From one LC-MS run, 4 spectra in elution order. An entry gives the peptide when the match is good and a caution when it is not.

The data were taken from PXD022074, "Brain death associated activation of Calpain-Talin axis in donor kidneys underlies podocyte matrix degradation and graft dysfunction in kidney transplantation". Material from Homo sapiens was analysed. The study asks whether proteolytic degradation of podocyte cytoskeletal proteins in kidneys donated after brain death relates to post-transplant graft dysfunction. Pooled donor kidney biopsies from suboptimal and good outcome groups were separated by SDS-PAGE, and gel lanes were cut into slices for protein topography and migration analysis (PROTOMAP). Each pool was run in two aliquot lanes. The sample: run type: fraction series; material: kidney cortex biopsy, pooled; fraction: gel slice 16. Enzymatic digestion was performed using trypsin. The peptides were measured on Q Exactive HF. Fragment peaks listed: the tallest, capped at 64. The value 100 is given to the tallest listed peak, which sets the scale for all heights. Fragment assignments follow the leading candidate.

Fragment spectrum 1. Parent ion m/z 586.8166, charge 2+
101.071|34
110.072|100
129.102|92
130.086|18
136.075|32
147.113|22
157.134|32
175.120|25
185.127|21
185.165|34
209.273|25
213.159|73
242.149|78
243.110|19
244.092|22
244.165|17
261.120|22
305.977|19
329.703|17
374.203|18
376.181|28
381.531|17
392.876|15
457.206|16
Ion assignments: nothing assigned
Match: no peptide assigned

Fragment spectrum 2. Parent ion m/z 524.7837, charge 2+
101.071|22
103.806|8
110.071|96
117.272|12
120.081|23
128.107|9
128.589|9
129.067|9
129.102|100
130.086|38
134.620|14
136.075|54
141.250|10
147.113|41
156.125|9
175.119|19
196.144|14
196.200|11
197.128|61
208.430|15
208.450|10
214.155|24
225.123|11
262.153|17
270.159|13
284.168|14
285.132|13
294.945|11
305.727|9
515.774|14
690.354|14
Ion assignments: nothing assigned
Match: no peptide assigned

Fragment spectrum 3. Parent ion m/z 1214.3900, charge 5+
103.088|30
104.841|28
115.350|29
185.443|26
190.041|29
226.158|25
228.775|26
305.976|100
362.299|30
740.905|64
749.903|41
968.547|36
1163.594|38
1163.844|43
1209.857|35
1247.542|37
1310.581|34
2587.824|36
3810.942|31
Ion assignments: nothing assigned
Match: no confident match

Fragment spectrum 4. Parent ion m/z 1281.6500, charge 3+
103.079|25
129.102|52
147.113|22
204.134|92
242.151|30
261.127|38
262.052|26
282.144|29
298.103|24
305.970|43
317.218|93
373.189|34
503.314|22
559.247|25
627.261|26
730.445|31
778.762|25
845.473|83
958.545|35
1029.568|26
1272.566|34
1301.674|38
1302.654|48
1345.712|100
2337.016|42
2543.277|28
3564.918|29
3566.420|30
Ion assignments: nothing assigned
Match: unknown